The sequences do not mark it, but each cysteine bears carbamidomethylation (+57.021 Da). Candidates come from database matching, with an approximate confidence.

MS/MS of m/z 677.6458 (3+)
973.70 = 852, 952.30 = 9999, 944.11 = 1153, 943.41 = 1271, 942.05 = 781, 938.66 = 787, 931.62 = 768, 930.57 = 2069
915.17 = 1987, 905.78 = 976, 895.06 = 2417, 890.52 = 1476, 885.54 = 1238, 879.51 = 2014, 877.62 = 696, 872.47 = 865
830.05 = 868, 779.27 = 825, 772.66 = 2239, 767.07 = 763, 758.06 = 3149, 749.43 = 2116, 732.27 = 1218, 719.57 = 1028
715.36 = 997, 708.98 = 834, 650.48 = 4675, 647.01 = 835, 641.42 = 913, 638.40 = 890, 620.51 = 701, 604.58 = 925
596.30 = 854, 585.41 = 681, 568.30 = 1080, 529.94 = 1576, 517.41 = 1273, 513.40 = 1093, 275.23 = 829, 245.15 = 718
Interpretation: KDEDDESGPKPNSDLEAGK
Conf.: 99%
Alternatives: none in contention
Elemental formula: C82H131N23O37
Monoisotopic mass: 2029.9076 Da
Cleavages seen: 9 of 18
Residues the ladder does not order: D2-E3, D5-E6, S7-P9, P11-N12, S13-D14, L15-E16, A17-K19
Interpreted peaks: y3 275.23; y5 517.41; y10++ 529.94; b5-H2O 585.41; y13++ 650.48; y7 719.57; b6 732.27; b14++ 758.06; y15++ 772.66; y16++ 830.05; y9 930.57; y9 iso1 931.62; y18++ 952.30

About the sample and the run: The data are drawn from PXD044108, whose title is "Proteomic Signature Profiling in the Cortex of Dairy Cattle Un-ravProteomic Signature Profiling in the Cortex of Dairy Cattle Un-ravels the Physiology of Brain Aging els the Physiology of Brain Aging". The origin of the sample is Bos taurus. Experimental condition: material: brain cortex; health: healthy; treatment: adult (7-12 years). The proteins were cleaved with trypsin. MS instrument: LTQ Orbitrap | fragmentation: CID. Low-resolution MS/MS; allow 0.5 m/z on fragment masses.